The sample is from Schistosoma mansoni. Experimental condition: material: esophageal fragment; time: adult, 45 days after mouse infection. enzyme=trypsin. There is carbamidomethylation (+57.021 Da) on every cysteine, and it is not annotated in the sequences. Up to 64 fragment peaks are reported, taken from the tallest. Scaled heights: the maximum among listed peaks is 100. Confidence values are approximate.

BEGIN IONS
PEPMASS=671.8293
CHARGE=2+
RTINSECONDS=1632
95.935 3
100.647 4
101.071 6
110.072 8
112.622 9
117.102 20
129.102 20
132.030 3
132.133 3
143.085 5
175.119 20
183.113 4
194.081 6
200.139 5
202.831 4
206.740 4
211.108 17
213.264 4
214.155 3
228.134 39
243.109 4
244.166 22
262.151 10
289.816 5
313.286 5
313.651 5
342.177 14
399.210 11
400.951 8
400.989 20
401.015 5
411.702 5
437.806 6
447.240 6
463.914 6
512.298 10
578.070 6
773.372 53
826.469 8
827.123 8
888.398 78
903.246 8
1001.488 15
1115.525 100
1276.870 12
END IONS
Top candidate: VQNLDTCLHSR
Est. probability: 0.99
PTMs: only the fixed ones | Mass error: -1.4 ppm | Bond coverage: 8 of 10 | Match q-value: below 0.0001 | Taxon: Schistosoma mansoni | Measured neutral mass: 1341.644 Da
Peak assignments:
175.12,y1
262.15,y2
399.21,y3
512.30,y4
773.37,y6
888.40,y7
1001.49,y8
1115.53,y9
228.13,b2
342.18,b3
211.11,b2-NH3
200.14,a2
243.11,int QN
101.07,immonium Q
110.07,immonium H